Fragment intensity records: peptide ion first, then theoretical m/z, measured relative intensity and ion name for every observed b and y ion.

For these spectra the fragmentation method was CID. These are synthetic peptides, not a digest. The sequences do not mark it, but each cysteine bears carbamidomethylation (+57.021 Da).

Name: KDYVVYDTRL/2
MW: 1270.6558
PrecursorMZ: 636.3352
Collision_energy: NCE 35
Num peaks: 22
244.1292 8 b2
288.2030 1 y2
303.1683 1 b5^2
334.1741 1 y5^2
384.7000 1 b6^2
389.2507 100 y3
407.1925 5 b3
442.2134 1 b7^2
504.2776 10 y4
506.2609 15 b4
570.7878 27 b9^2
572.2877 4 y9^2
605.3293 21 b5
667.3409 35 y5
766.4094 46 y6
768.3926 7 b6
865.4778 20 y7
883.4196 81 b7
984.4673 1 b8
1028.5411 23 y8
1140.5684 1 b9
1143.5681 32 y9

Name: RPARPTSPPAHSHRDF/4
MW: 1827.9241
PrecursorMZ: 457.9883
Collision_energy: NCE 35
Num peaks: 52
163.1028 1 b3^2
166.0863 3 y1
192.0959 1 y4^3
219.1108 1 y3^2
221.1066 1 y5^3
227.1381 1 b6^3
241.1533 9 b4^2
254.1611 1 b2
256.1488 1 b7^3
281.1132 1 y2
287.6403 5 y4^2
288.4997 1 b8^3
289.6797 1 b5^2
290.4720 1 y7^3
325.1983 1 b3
331.1562 21 y5^2
340.2036 1 b6^2
344.5297 1 b10^3
355.1738 1 y9^3
383.7196 23 b7^2
384.1844 23 y10^3
390.2160 24 b11^3
399.6857 15 y6^2
419.2267 23 b12^3
432.2459 1 b8^2
435.2043 2 y7^2
437.2143 7 y3
464.9130 2 b13^3
480.7723 4 b9^2
481.2994 4 b4
483.7307 5 y8^2
516.2909 100 b10^2
516.9467 75 b14^3
532.2570 6 y9^2
555.2890 12 b15^3
558.2816 10 y15^3
574.2732 19 y4
578.3521 2 b5
584.8203 56 b11^2
626.2969 1 y11^2
628.3364 2 b12^2
661.3052 35 y5
674.8233 5 y12^2
696.8658 1 b13^2
752.8738 1 y13^2
788.3924 1 y14^2
798.3641 2 y6
836.9188 3 y15^2
869.4012 1 y7
966.4540 1 y8
1031.5745 1 b10
1150.5388 1 y10

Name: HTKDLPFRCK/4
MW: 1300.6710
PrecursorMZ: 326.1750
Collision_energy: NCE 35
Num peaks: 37
120.0606 2 b2^2
123.0745 1 b3^3
147.1128 2 y1
154.0754 1 y2^2
155.0864 1 y3^3
161.4168 1 b4^3
184.1080 2 b3^2
199.1115 1 b5^3
204.1092 1 y4^3
231.4624 1 b6^3
232.1259 1 y3^2
236.4601 6 y5^3
239.1139 6 b2
241.6215 27 b4^2
274.1548 1 y6^3
298.1635 21 b5^2
305.6601 7 y4^2
312.4971 5 y7^3
332.5189 2 b8^3
346.6899 2 b6^2
354.1865 100 y5^2
355.1954 8 y8^3
367.2088 4 b3
385.8625 14 b9^3
388.8780 10 y9^3
410.7285 35 y6^2
420.2242 1 b7^2
463.2446 1 y3
468.2420 12 y7^2
482.2358 5 b4
498.2747 1 b8^2
532.2895 1 y8^2
578.2900 1 b9^2
595.3198 1 b5
610.3130 2 y4
692.3726 1 b6
707.3657 1 y5

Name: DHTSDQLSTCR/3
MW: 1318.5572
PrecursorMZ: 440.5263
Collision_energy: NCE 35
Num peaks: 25
175.1190 3 y1
218.6023 1 y3^2
221.0901 1 b4^2
253.0931 8 b2
262.1183 16 y4^2
278.6035 1 b5^2
318.6603 10 y5^2
335.1496 6 y2
342.6328 21 b6^2
354.1408 1 b3
382.6896 3 y6^2
399.1748 100 b7^2
436.1973 11 y3
483.7191 1 y8^2
493.2147 3 b9^2
523.2293 71 y4
534.2429 25 y9^2
556.1998 4 b5
573.2300 2 b10^2
602.7724 40 y10^2
636.3134 11 y5
684.2584 23 b6
797.3424 9 b7
884.3745 1 b8
985.4221 1 b9

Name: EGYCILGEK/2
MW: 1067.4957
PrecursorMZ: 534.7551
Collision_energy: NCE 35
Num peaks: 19
187.0713 1 b2
223.6341 1 y4^2
276.1554 5 y2
280.1761 1 y5^2
333.1768 100 y3
350.1347 3 b3
360.1915 5 y6^2
441.7231 22 y7^2
446.2609 71 y4
470.2339 1 y8^2
510.1653 1 b4
559.3450 32 y5
623.2494 1 b5
719.3756 41 y6
736.3334 3 b6
793.3549 1 b7
882.4390 3 y7
922.3975 3 b8
939.4604 1 y8

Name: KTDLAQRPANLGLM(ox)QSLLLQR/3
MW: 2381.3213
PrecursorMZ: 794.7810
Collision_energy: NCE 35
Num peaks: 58
230.1499 1 b2
265.1526 1 b5^2
265.1765 1 y4^2
303.1775 4 y2
329.1819 1 b6^2
345.1768 5 b3
365.2345 1 y6^2
407.2325 1 b7^2
416.2616 10 y3
429.2638 1 y7^2
458.2609 3 b4
491.2774 1 b9^2
502.7815 8 y8^2
529.2980 18 b5
529.3456 18 y4
548.2989 6 b10^2
559.3235 3 y9^2
587.8343 4 y10^2
604.8409 8 b11^2
633.3517 8 b12^2
642.4297 12 y5
644.3763 4 y11^2
657.3566 5 b6
689.8937 20 b13^2
701.3978 4 y12^2
729.4617 25 y6
763.4114 25 b14^2
785.4427 32 y14^2
813.4577 8 b7
827.4407 9 b15^2
857.5203 23 y7
863.4933 9 y15^2
870.9567 6 b16^2
910.5105 4 b8
927.4987 30 b17^2
927.5225 30 y16^2
963.0411 41 y17^2
981.5476 4 b9
984.0408 16 b18^2
1004.5557 14 y8
1019.5831 51 y18^2
1040.5828 5 b19^2
1077.0966 61 y19^2
1095.5906 43 b10
1104.6121 12 b20^2
1117.6398 5 y9
1127.6205 100 y20^2
1174.6613 12 y10
1208.6746 4 b11
1265.6960 2 b12
1287.7454 3 y11
1378.7802 4 b13
1401.7882 1 y12
1525.8156 1 b14
1569.8782 1 y14
1725.9792 1 y15
1740.9061 1 b16
1925.0750 1 y17

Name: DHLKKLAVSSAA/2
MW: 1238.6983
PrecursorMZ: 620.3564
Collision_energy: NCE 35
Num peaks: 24
248.1241 2 y3
253.0931 31 b2
335.1561 7 y4
366.1772 24 b3
368.2292 1 b6^2
403.7478 2 b7^2
434.2245 5 y5
453.2820 9 b8^2
494.2722 6 b4
494.3135 6 y10^2
496.7980 10 b9^2
540.3140 31 b10^2
562.8430 100 y11^2
575.8326 93 b11^2
622.3671 1 b5
735.4512 8 b6
746.4407 14 y8
806.4883 14 b7
874.5356 22 y9
905.5567 35 b8
987.6197 19 y10
992.5887 6 b9
1079.6207 1 b10
1150.6578 1 b11

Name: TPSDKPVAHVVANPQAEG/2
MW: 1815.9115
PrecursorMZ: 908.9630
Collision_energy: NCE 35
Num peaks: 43
286.1397 1 b3
401.1667 7 b4
404.1776 1 y4
467.2431 1 b9^2
501.2303 61 y5
511.2567 1 y10^2
516.7773 1 b10^2
529.2617 7 b5
546.7753 1 y11^2
566.3115 1 b11^2
596.3094 1 y12^2
601.8300 2 b12^2
615.2733 13 y6
626.3144 2 b6
644.8359 1 y13^2
658.8515 5 b13^2
686.3104 5 y7
707.3779 6 b14^2
708.8834 12 y14^2
725.3828 10 b7
766.3968 5 y15^2
771.4072 37 b15^2
785.3788 19 y8
796.4199 10 b8
806.9257 63 b16^2
809.9128 24 y16^2
858.4392 5 y17^2
871.4470 100 b17^2
884.4472 5 y9
933.4789 11 b9
1021.5061 9 y10
1032.5472 24 b10
1092.5432 7 y11
1131.6157 29 b11
1191.6117 1 y12
1202.6528 22 b12
1288.6644 15 y13
1316.6957 66 b13
1413.7485 1 b14
1416.7594 5 y14
1531.7864 1 y15
1541.8070 1 b15
1618.8184 1 y16

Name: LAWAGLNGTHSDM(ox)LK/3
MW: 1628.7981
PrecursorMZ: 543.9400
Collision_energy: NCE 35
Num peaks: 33
185.1284 5 b2
204.1198 1 y3^2
260.1969 1 y2
305.1493 1 y5^2
371.2078 6 b3
373.6787 1 y6^2
407.2323 1 y3
424.2025 1 y7^2
442.2449 10 b4
452.7133 2 y8^2
499.2664 2 b5
509.7347 4 y9^2
511.2643 1 b10^2
554.7803 1 b11^2
566.2768 4 y10^2
594.7875 48 y11^2
609.2913 1 y5
612.2938 1 b12^2
612.3504 1 b6
630.3061 34 y12^2
685.8115 1 b13^2
723.3457 100 y13^2
726.3933 1 b7
742.3536 1 b14^2
746.3502 1 y6
758.8643 11 y14^2
783.4148 1 b8
884.4625 1 b9
904.4193 1 y8
1018.4622 1 y9
1021.5214 1 b10
1188.5677 1 y11
1370.6157 1 b13

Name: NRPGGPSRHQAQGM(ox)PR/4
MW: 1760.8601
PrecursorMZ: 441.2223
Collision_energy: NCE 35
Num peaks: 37
136.5895 1 y2^2
175.1190 1 y1
210.1072 1 y3^2
271.1513 3 b2
272.1717 5 y2
302.6472 1 y5^2
338.1658 3 y6^2
363.1883 27 b10^3
366.1858 2 y9^3
368.2041 2 b3
386.8673 21 b11^3
395.1965 5 y10^3
402.1951 7 y7^2
411.7201 12 b8^2
419.2071 5 y3
425.2256 100 b4
427.5474 8 y11^3
429.5536 23 b12^3
470.7245 5 y8^2
476.2286 18 y4
480.2495 23 b9^2
482.2470 7 b5
497.5725 5 b14^3
497.9126 5 y14^3
544.2788 10 b10^2
548.7751 3 y9^2
549.9464 2 y15^3
579.7974 11 b11^2
592.2911 4 y10^2
604.2872 18 y5
640.8174 4 y11^2
643.8267 1 b12^2
666.3318 1 b7
675.3243 5 y6
697.8389 3 y13^2
745.8551 1 b14^2
746.3653 1 y14^2

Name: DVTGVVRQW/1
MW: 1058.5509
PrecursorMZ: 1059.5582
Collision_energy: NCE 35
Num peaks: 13
316.1503 1 b3
333.1557 1 y2
373.1718 1 b4
472.2402 7 b5
489.2568 1 y3
571.3086 2 b6
588.3253 1 y4
687.3937 1 y5
727.4097 17 b7
744.4152 5 y6
845.4628 4 y7
855.4683 8 b8
944.5312 100 y8